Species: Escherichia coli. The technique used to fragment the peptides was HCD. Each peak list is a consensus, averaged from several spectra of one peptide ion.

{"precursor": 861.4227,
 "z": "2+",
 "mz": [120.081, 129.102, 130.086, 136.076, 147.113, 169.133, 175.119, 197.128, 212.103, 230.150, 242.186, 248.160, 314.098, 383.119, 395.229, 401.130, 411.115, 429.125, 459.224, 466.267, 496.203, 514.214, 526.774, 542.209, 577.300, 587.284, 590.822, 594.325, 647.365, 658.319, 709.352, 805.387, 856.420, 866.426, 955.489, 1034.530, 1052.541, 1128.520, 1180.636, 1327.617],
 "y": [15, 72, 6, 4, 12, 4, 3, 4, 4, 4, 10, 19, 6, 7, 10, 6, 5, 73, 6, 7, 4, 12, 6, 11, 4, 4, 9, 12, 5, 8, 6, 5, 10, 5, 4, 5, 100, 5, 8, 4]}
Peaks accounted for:
- F immonium, 120.081
- y1-H2O, 129.102
- y1-NH3, 130.086
- y1, 147.113
- int(PV-CO), 169.133
- int(PV), 197.128
- y2-H2O, 230.150
- int(LK), 242.186
- y2, 248.160
- b3, 314.098
- y3, 395.229
- a4, 401.130
- b4-H2O, 411.115
- b4, 429.125
- int(PVFD), 459.224
- y4, 466.267
- a5, 514.214
- y9^2, 526.774
- b5, 542.209
- y5-NH3, 577.300
- int(PVFDQ), 587.284
- y10^2, 590.822
- y5, 594.325
- y11^2, 647.365
- int(PVFDQA), 658.319
- y6, 709.352
- y7, 856.420
- b8, 866.426
- y8, 955.489
- y9-H2O, 1034.530
- y9, 1052.541
- b10, 1128.520
- y10, 1180.636
- b12, 1327.617
Putative IDs: {"Q[Gln->pyro-Glu]SDDLKPVFDQAFTK": "99%"}
PTMs: cyclisation to pyroglutamate on Q1
Formula: C78H116N18O26
Backbone bonds with an ion: 12 of 14
Source protein: Uncharacterized protein YiaF (yiaF, P0ADK0)
Protein's organism: Escherichia coli
Stretches of unproven order: Q1-D3